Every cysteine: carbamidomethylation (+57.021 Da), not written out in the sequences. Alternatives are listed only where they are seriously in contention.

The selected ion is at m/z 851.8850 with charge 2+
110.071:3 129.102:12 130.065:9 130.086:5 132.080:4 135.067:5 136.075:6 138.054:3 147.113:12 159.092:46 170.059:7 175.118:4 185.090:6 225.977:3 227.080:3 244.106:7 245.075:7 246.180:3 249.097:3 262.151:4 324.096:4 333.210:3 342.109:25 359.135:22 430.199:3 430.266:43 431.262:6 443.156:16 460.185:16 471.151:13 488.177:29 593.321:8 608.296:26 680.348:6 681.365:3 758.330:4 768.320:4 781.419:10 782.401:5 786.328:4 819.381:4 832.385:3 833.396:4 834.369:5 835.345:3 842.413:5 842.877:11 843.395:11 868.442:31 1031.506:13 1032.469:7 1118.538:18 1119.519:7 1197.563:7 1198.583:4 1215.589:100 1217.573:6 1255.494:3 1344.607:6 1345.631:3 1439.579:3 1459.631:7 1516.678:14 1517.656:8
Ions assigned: 147.11 = y1; 246.18 = y2; 333.21 = y3; 430.27 = y4; 593.32 = y5; 680.35 = y6; 781.42 = y7; 868.44 = y8; 1031.51 = y9; 1118.54 = y10; 1215.59 = y11; 608.30 = y11++; 1344.61 = y12; 1459.63 = y13; 1516.68 = y14; 244.11 = b2; 359.14 = b3; 488.18 = b4; 129.10 = y1-H2O; 130.09 = y1-NH3; 1197.56 = y11-H2O; 1255.49 = b11-H2O; 1439.58 = b13-H2O; 460.19 = a4; 842.88 = precursor-H2O++; 185.09 = internal-PS; 245.08 = internal-DE; 136.08 = Y immonium; 159.09 = W immonium
Top candidate: WGDEPSYSTSYPSVK
Confidence: firm, 99%
Modified residues: none
Formula: C77H107N17O27
Monoisotopic mass: 1701.7522 Da
Precursor error: +1.9 ppm

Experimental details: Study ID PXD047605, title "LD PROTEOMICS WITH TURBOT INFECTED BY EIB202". This sample is of Scophthalmus maximus origin. Sample conditions: material: liver lipid droplets; time: 48 hours post-injection; treatment: PBS injection (control). Proteins were proteolysed with trypsin. How were the spectra acquired? On Q Exactive HF, using HCD.